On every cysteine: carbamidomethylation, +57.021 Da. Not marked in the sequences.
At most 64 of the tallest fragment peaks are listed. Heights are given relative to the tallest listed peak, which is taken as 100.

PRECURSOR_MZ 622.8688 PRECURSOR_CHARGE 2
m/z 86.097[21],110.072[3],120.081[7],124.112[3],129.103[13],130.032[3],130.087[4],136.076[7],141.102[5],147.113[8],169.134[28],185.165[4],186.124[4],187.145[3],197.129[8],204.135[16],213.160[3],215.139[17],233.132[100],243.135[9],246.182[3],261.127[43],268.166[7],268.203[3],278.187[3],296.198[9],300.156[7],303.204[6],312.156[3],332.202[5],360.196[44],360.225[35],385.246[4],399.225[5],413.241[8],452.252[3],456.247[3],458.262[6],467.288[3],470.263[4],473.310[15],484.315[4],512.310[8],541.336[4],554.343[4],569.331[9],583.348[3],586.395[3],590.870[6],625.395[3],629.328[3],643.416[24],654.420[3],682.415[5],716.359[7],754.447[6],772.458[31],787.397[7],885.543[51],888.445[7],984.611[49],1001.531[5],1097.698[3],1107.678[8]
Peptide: M[Oxidation]IVIEGLIGVGK, probability 99%
Explained intensity: 69%
Backbone bonds with an ion: 11 of 11
Peak assignments:
m/z 86.097[21] "immonium L/I",110.072[3] "?",120.081[7] "?",124.112[3] "?",129.103[13] "y1-H2O",130.032[3] "?",130.087[4] "y1-NH3",136.076[7] "?",141.102[5] "?",147.113[8] "y1",169.134[28] "?",185.165[4] "int IV-CO",186.124[4] "y2-H2O",187.145[3] "?",197.129[8] "b2-CH4SO",204.135[16] "y2",213.160[3] "int IV",215.139[17] "int IE-CO",233.132[100] "a2",243.135[9] "int IE",246.182[3] "?",261.127[43] "b2",268.166[7] "?",268.203[3] "?",278.187[3] "?",296.198[9] "b3-CH4SO",300.156[7] "int IEG",303.204[6] "y3",312.156[3] "?",332.202[5] "a3",360.196[44] "b3",360.225[35] "y4",385.246[4] "?",399.225[5] "int VIEG",413.241[8] "int IEGL",452.252[3] "?",456.247[3] "?",458.262[6] "?",467.288[3] "?",470.263[4] "?",473.310[15] "y5",484.315[4] "?",512.310[8] "?",541.336[4] "?",554.343[4] "?",569.331[9] "?",583.348[3] "?",586.395[3] "y6",590.870[6] "precursor-CH4SO++",625.395[3] "?",629.328[3] "?",643.416[24] "y7",654.420[3] "?",682.415[5] "?",716.359[7] "?",754.447[6] "y8-H2O",772.458[31] "y8",787.397[7] "?",885.543[51] "?",888.445[7] "?",984.611[49] "y10",1001.531[5] "?",1097.698[3] "y11",1107.678[8] "?"

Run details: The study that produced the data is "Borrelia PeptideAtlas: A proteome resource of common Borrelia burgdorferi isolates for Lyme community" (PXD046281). The sample comes from Borreliella burgdorferi. Sample conditions: run type: fraction series; strain: B31-5A4; extract: total proteome, high pH reversed-phase fractionation; fraction: fraction 11.